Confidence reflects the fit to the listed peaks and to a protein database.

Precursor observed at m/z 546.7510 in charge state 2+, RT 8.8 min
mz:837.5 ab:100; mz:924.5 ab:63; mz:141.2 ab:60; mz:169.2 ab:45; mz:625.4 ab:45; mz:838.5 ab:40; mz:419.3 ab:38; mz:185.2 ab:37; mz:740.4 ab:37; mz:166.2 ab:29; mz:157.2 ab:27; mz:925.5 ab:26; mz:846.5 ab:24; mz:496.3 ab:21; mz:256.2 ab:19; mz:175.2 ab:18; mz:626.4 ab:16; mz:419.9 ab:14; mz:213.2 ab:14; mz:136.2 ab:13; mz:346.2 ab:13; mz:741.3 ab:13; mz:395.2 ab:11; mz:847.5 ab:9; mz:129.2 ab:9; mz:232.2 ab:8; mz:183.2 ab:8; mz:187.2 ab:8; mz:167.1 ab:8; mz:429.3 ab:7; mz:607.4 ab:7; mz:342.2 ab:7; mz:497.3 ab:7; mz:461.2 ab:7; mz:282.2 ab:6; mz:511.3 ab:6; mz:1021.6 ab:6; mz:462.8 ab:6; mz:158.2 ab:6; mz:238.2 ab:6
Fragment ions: 175.2 = y1; 232.2 = y2; 395.2 = y3; 496.3 = y4; 625.4 = y5; 740.4 = y6; 837.5 = y7; 419.3 = y7++; 924.5 = y8; 462.8 = y8++; 1021.6 = y9; 511.3 = y9++; 169.2 = b2; 256.2 = b3; 157.2 = y1-H2O; 607.4 = y5-H2O; 238.2 = b3-H2O; 141.2 = a2; 136.2 = immonium Y; 497.3 = y4 13C; 626.4 = y5 13C; 741.3 = y6 13C; 838.5 = y7 13C; 925.5 = y8 13C
First choice: APSPDETYGR
Estimated probability: 0.99
Modified residues: none; Formula: C46H69N13O18; Calculated monoisotopic mass: 1091.4884 Da; Precursor mass error: -0.8 ppm; Matched intensity: 76%; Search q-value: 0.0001; Residues whose order the peaks leave open: none

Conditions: This sample is of Apis mellifera origin. Proteolytic enzyme: trypsin. Run on Orbitrap Exploris 240, fragmented with HCD. The fragment scans are low resolution (about ±0.5 m/z).